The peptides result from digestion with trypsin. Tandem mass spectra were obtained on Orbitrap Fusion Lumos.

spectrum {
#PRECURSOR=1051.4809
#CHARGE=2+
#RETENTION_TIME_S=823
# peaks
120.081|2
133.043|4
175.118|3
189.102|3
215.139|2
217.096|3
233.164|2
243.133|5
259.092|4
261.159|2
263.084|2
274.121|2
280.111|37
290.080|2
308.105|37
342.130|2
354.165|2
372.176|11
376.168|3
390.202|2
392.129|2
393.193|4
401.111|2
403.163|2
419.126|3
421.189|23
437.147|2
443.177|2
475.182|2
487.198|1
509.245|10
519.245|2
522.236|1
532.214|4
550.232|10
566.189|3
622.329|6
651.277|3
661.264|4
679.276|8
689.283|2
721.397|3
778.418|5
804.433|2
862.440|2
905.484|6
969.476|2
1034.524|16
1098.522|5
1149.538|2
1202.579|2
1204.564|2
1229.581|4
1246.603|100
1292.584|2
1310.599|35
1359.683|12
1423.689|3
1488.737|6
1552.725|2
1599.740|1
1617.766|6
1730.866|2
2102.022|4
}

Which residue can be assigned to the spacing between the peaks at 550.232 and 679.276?
Gap of 129.044 observed, consistent with residue mass 129.043 for glutamate (E).

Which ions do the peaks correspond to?
y1 +R = 175.118 | y4 +GNY = 509.245 | y5 +I = 622.329 | y6 +V = 721.397 | y8 +TM[+15.9949] = 969.476 | y9 +E = 1098.522 | y11 +PD = 1310.599 | y12 +I = 1423.689 | y13 +E = 1552.725 | b2 +C[+57.0215]F = 308.105 | b3 +I = 421.189 | b4 +E = 550.232 | b5 +E = 679.276 | y7-CH4SO = 804.433 | y8-CH4SO = 905.484 | y9-CH4SO = 1034.524 | y11-CH4SO = 1246.603 | y11-H2O = 1292.584 | y12-CH4SO = 1359.683 | y13-CH4SO = 1488.737 | y14-CH4SO = 1617.766 | b5-H2O = 661.264 | a1 = 133.043 | a2 = 280.111 | a3 = 393.193 | a4 = 522.236 | a5 = 651.277 | int(IE-CO) = 215.139 | int(FI-CO) = 233.164 | int(IE) = 243.133 | int(EE) = 259.092 | int(FI) = 261.159 | int(PDE) = 342.130 | int(IEE-H2O) = 354.165 | int(IEE) = 372.176 | int(FIE) = 390.202 | int(PDET) = 443.177 | int(FIEE) = 519.245 | int(PDETM[+15.9949]V) = 689.283 | imm F = 120.081

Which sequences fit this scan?
1. C[+57.0215]FIEEIPDETM[+15.9949]VIGNYR	99%

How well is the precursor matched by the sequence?
The computed m/z is 1051.4821; the error is therefore -1.1 ppm.

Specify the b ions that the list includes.
b2, b3, b4 and b5.

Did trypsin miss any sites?
No missed sites.

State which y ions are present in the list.
y1, y4, y5, y6, y8, y9, y11, y12 and y13.